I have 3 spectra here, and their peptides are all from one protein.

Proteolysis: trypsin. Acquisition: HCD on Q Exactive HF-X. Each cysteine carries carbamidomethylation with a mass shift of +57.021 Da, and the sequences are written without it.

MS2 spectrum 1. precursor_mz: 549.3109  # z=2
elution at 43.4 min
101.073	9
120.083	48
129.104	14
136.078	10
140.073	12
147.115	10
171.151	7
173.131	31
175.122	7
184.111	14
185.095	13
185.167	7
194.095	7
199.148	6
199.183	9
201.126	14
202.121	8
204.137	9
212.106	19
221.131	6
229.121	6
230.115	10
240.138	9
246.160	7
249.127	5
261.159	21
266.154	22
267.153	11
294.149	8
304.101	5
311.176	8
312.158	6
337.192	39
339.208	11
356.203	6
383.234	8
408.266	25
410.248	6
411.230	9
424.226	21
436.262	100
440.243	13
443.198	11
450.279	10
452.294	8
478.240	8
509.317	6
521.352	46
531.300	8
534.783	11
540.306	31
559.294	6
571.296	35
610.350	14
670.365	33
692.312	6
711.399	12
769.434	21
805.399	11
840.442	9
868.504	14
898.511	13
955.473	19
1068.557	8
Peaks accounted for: y1 +K 147.115, y2 +G 204.137, y3 +G 261.159, y4 +Y 424.226, y5 +F 571.296, y6 +V 670.365, y7 +V 769.434, y8 +V 868.504, b2 +QT 230.115, y1-H2O 129.104, b2-H2O 212.106, b3-H2O 311.176, b3-NH3 312.158, b4-H2O 410.248, b4-NH3 411.230, b5-H2O 509.317, a1 101.073, a2 202.121, parent-H2O++ 540.306, Imm-F 120.083, Imm-Y 136.078
Plausible peptides:
  QTVVVFYGGK (99%)

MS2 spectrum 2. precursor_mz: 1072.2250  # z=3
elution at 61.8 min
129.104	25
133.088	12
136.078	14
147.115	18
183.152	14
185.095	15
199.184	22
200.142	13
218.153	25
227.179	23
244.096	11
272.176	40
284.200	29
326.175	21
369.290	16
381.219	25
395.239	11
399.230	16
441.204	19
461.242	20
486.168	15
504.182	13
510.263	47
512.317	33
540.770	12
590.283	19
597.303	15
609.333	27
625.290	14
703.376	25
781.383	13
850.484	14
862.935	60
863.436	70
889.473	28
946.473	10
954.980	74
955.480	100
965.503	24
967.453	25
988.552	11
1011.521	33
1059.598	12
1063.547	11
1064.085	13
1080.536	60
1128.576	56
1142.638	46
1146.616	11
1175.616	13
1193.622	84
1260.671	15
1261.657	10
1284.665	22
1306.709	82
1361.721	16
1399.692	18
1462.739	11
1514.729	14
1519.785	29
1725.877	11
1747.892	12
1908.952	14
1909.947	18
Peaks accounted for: y1 +K 147.115, y2 +A 218.153, y3 +Y 381.219, y4 +E 510.263, y5 +V 609.333, y7 +QI 850.484, y8 +D 965.503, y9 +Y 1128.576, y11 +GV 1284.665, y12 +D 1399.692, y13 +D 1514.729, y15++ +PL 862.935, y17 +PS 1908.952, y17++ 954.980, y18++ +I 1011.521, b2 +AK 200.142, b9 967.453, b10 +L 1080.536, b10++ 540.770, b11 +I 1193.622, b12 +I 1306.709, y1-H2O 129.104, y17-NH3++ 946.473, b11-H2O 1175.616, int(PS) 185.095, int(LI-CO) 199.184, int(LI) 227.179, int(DQ) 244.096, int(PLD) 326.175, int(PLDD) 441.204, int(PSPLDD) 625.290, Imm-Y 136.078, y15++ isotope 863.436, y17++ isotope 955.480, y17 isotope 1909.947
Plausible peptides:
  AKYADTSTELIIPSPLDDGVYDQIVEYAK (99%)

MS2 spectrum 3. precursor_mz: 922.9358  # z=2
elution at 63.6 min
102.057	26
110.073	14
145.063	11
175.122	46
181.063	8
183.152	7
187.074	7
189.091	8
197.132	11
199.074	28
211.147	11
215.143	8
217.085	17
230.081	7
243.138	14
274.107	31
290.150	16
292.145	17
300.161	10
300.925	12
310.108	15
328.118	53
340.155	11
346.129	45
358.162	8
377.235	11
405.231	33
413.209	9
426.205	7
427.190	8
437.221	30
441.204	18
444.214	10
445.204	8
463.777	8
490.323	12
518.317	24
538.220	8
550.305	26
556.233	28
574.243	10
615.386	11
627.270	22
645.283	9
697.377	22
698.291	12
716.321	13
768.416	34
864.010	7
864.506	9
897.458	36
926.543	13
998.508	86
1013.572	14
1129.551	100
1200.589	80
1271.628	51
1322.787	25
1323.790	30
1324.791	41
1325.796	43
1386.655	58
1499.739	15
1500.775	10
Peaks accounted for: y1 +R 175.122, y2 +D 290.150, y3 +F 437.221, y4 +L 550.305, y5 +F 697.377, y6 +A 768.416, y7 +E 897.458, y8 +T 998.508, y9 +M 1129.551, y10 +A 1200.589, y11 +A 1271.628, y12 +D 1386.655, y13 +L 1499.739, b2 +ES 217.085, b3 +E 346.129, b5 +LD 574.243, b6 +A 645.283, b7 +A 716.321, b2-H2O 199.074, b3-H2O 328.118, b4-H2O 441.204, b5-H2O 556.233, b6-H2O 627.270, a1 102.057, a2 189.091, int(DA) 187.074, int(EL-CO) 215.143, int(EL) 243.138, int(LDA) 300.161
Plausible peptides:
  ESELDAAMTEAFLFDR (99%)

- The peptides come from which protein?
  D-alanine--D-alanine ligase (ddl, A0A1D2KKK7, Brochothrix thermosphacta).

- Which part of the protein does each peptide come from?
  QTVVVFYGGK (3-12), ESELDAAMTEAFLFDR (203-218), AKYADTSTELIIPSPLDDGVYDQIVEYAK (263-291).

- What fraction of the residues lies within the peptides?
  Residue count: 55 covered of 369 total (15%).